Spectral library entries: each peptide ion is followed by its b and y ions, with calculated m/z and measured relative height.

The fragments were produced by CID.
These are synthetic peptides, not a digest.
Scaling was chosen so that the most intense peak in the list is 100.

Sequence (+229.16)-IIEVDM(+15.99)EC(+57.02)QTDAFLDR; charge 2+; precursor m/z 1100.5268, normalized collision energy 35
- 799.4763/100.0 b5
- 621.3355/83.0 y5
- 1401.5773/39.0 y11
- 585.3809/37.0 b3
- 1579.7181/36.0 b11
- 1516.6042/33.0 y12
- 684.4493/21.0 b4
- 1125.4994/20.0 y9
- 456.3383/15.0 b2
- 1075.5543/13.0 b7
- 343.2543/12.0 b1
- 1857.7993/12.0 y15
- 1615.6727/11.0 y13
- 736.3624/9.0 y6
- 1254.5419/8.0 y10
- 1744.7153/8.0 y14
- 550.2984/7.0 y4
- 837.4101/7.0 y7
- 946.5117/6.0 b6
- 965.4687/6.0 y8
- 1235.5850/6.0 b8
- 1363.6436/5.0 b9
- 1650.7552/5.0 b12
- 1797.8236/4.0 b13
- 403.2299/3.0 y3
- 701.2923/3.0 y11++
- 627.7746/2.0 y10++
- 872.8613/2.0 y14++
- 1464.6912/2.0 b10
- 1910.9077/2.0 b14
- 758.8058/1.0 y12++

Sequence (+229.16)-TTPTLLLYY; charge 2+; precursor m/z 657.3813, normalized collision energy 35
- 969.6182/100.0 b7
- 345.1445/55.9 y2
- 856.5341/50.0 b6
- 458.2286/17.6 y3
- 630.3660/14.7 b4
- 743.4501/14.7 b5
- 571.3126/8.8 y4
- 432.2656/5.9 b2

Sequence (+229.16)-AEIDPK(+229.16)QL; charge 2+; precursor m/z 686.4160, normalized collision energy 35
- 658.3609/100.0 b4
- 714.4711/98.0 y4
- 620.8687/23.0 b7++
- 430.2499/9.0 b2
- 556.8394/7.0 b6++
- 543.3340/5.0 b3
- 829.4981/5.0 y5
- 942.5822/5.0 y6
- 301.2073/3.0 b1
- 1071.6248/3.0 y7
- 617.4184/1.0 y3

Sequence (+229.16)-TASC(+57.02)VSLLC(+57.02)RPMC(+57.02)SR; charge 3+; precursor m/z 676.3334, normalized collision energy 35
- 650.2749/100.0 y5
- 848.8911/97.9 y14++
- 926.9406/60.4 b14++
- 649.3177/52.1 b4
- 835.4181/41.7 b6
- 689.3627/37.5 b10++
- 813.3726/35.4 y13++
- 948.5022/31.2 b7
- 640.3070/29.2 y10++
- 883.4246/27.1 b13++
- 803.4092/25.0 b12++
- 748.3861/22.9 b5
- 489.2870/18.8 b3
- 1192.5747/18.8 y9
- 1061.5863/14.6 b8
- 769.8566/12.5 y12++
- 331.2179/10.4 b1
- 402.2550/10.4 b2
- 403.6916/10.4 y6++
- 540.2490/10.4 y8++
- 806.3760/10.4 y6
- 422.1816/8.3 y3
- 483.7070/8.3 y7++
- 596.7910/8.3 y9++
- 325.6411/6.2 y5++
- 553.2221/6.2 y4
- 1221.6169/6.2 b9
- 262.1510/4.2 y2
- 966.4066/4.2 y7
- 1079.4907/2.1 y8

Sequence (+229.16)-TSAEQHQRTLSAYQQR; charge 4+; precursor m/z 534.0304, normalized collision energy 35
- 490.2617/100.0 b11+++
- 618.3297/100.0 b4
- 625.8336/100.0 y10++
- 694.3631/96.7 y11++
- 594.2994/66.7 y4
- 442.2272/63.3 b6++
- 752.3686/53.3 y6
- 463.2445/50.0 y11+++
- 433.2299/46.7 y7++
- 513.9407/46.7 b12+++
- 489.2870/40.0 b3
- 431.2361/36.7 y3
- 461.2510/36.7 b10+++
- 506.2565/36.7 b7++
- 770.4075/36.7 b12++
- 423.5563/33.3 b9+++
- 665.3365/30.0 y5
- 746.3882/30.0 b5
- 691.3729/26.7 b10++
- 418.2499/23.3 b2
- 734.8889/23.3 b11++
- 561.8044/16.7 y9++
- 610.9814/16.7 b14+++
- 483.7538/13.3 y8++
- 634.8309/13.3 b9++
- 758.3924/13.3 y12++
- 303.1775/10.0 y2
- 389.8738/10.0 b8+++
- 568.2952/10.0 b13+++
- 601.6346/10.0 y15+++
- 653.6676/10.0 b15+++
- 851.9391/10.0 b13++
- 175.1190/6.7 y1
- 376.6879/6.7 y6++
- 297.6534/3.3 y4++
- 548.9449/3.3 y13+++
- 584.3071/3.3 b8++
- 883.4471/3.3 b6

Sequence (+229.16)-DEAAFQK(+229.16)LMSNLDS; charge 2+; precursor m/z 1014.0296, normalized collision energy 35
- 961.5083/100.0 b13++
- 847.4528/30.0 b11++
- 746.9153/21.0 b9++
- 903.9949/21.0 b12++
- 681.3951/16.0 b8++
- 624.8531/12.0 b7++
- 790.4313/9.0 b10++
- 891.4410/7.0 b6
- 474.2397/6.0 b2
- 616.3140/6.0 b4
- 345.1971/5.0 b1
- 545.2769/5.0 b3
- 763.3824/5.0 b5
- 1248.6989/4.0 b7
- 1136.6183/3.0 y8
- 1264.6769/3.0 y9
- 779.3604/2.0 y7
- 1361.7830/2.0 b8
- 1411.7452/2.0 y10
- 1482.7823/2.0 y11
- 1553.8195/2.0 y12
- 1682.8621/2.0 y13
- 841.9347/1.0 y13++
- 1492.8234/1.0 b9

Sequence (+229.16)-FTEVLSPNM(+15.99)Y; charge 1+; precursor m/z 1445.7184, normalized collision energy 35
- 906.5134/100.0 b6
- 819.4814/64.0 b5
- 706.3973/42.0 b4
- 607.3289/31.0 b3
- 1117.6091/10.0 b8
- 1264.6445/10.0 b9
- 478.2863/4.0 b2
- 540.2123/3.0 y4
- 627.2443/2.0 y5
- 1003.5662/1.0 b7

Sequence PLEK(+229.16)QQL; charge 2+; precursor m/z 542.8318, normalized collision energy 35
- 477.2845/100.0 b6++
- 874.5195/56.0 y5
- 697.4446/55.0 b4
- 825.5032/45.0 b5
- 745.4769/39.0 y4
- 413.2552/37.0 b5++
- 349.2259/33.0 b4++
- 340.1867/23.0 b3
- 211.1441/20.0 b2
- 494.3055/12.0 y6++
- 260.1605/7.0 y2
- 388.2191/6.0 y3
- 987.6036/5.0 y6
- 373.2421/3.0 y4++
- 437.7634/3.0 y5++